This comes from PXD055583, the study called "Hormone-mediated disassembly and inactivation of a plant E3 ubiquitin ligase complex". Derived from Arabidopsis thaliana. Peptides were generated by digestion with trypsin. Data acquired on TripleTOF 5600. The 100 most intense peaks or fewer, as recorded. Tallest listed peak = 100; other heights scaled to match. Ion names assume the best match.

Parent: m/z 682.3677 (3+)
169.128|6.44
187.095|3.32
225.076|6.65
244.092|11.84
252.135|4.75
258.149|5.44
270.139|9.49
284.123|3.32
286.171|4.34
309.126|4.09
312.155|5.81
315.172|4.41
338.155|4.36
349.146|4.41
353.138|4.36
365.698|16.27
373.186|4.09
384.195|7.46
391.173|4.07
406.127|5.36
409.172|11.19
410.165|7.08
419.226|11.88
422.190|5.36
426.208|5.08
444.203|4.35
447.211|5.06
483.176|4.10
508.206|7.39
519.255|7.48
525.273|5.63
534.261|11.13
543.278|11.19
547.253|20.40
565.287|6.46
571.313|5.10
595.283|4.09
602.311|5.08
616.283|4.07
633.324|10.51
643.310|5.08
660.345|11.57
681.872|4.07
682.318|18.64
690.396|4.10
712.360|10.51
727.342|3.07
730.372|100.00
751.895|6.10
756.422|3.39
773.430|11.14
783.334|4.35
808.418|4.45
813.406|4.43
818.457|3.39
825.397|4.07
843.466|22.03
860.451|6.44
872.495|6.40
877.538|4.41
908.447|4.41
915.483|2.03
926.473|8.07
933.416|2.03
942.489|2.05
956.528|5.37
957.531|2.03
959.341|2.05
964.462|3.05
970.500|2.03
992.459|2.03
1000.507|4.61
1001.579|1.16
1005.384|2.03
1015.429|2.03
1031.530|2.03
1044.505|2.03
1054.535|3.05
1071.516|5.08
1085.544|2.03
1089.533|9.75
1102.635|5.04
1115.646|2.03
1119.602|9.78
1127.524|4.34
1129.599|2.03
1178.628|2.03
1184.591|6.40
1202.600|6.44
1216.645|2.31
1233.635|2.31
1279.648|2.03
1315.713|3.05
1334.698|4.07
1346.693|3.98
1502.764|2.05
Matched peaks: 244.092 b3, 312.155 int PVD, 365.698 y7^2+, 419.226 y4, 525.273 b6-H2O, 534.261 y5, 543.278 b6, 547.253 int PATNY, 616.283 y6-NH3, 633.324 y6, 712.360 y7-H2O, 730.372 y7, 751.895 y14^2+, 843.466 y8, 908.447 b10-H2O, 926.473 b10, 956.528 y9, 957.531 y9 iso1, 1071.516 b11-H2O, 1089.533 b11, 1119.602 y10, 1184.591 b12-H2O, 1202.600 b12, 1216.645 y11-NH3, 1233.635 y11, 1315.713 b13, 1334.698 y12, 1502.764 y14
Peptide matches:
1) GADVSLPATNYLIPVDTNGK	confident, 99%
Elemental formula: C90H145N23O31; Error: +16.4 ppm; Share of listed intensity explained: 50%; Measured neutral mass: 2044.081 Da; Order not shown by the fragments: G1-D3, V4-L6, P7-A8, T17-K20